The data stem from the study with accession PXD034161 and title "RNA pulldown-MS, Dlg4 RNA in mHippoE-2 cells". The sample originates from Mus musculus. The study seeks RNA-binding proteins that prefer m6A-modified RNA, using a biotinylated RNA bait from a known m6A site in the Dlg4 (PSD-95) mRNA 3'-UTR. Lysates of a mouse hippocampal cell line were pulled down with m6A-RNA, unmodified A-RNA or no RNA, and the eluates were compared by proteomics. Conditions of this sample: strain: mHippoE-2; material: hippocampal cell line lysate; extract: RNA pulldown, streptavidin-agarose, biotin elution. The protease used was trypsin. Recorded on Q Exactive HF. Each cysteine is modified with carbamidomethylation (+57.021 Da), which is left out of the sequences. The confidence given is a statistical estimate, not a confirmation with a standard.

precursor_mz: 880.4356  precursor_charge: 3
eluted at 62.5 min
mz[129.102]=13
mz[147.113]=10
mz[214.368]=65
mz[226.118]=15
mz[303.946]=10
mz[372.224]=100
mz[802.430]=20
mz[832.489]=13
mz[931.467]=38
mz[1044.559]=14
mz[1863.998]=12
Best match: KISVQYIESSDSEEIETSELPQK
Match probability: 0.90
Modifications: none
Elemental formula: C113H183N27O45
Theoretical neutral mass: 2638.2861 Da
Bond coverage: 6 of 22
Order not fixed by the main ion series: K1-I7, E8-E14, T17-L20, P21-Q22
Ions assigned: y1 +K (147.11), y3 +PQ (372.22), y7 (802.43), y8 +E (931.47), y9 +I (1044.56), b7 (832.49), y1-H2O (129.10), internal PQ (226.12)